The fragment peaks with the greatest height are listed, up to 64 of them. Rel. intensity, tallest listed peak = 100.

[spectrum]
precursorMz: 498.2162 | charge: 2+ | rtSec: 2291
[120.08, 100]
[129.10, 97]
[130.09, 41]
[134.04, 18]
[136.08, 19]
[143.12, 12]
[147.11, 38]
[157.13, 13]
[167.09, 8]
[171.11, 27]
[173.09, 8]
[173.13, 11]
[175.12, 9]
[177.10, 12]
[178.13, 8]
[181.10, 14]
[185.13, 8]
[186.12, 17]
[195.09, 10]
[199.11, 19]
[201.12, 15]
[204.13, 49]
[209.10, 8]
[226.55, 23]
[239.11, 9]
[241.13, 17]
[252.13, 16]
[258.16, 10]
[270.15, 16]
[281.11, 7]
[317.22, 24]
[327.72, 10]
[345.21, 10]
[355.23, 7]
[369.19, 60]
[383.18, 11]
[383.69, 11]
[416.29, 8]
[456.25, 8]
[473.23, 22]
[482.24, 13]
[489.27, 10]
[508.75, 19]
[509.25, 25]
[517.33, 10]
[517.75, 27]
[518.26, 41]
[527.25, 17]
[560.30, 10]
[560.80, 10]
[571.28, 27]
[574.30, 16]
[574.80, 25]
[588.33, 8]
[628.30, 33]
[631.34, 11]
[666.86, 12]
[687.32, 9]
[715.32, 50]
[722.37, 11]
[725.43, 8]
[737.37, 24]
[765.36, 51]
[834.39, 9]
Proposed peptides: {"TRPGDMGFD": 0.60}
Fragment annotation:
| m/z | ion |
|---|---|
| 120.08 | Imm-F |
| 715.32 | b7 |
| 509.25 | b5-H2O |
| 134.04 | y1 |
| 241.13 | b2-NH3 |
| 527.25 | b5 |
| 258.16 | b2 |
| 687.32 | a7 |
| 281.11 | y2 |

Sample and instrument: The material is from Fervidobacterium pennivorans DSM 9078. Sample details: strain: DSM 9078; genome: CP003260. The proteins were cleaved with trypsin. Acquisition was done on Orbitrap Exploris 480.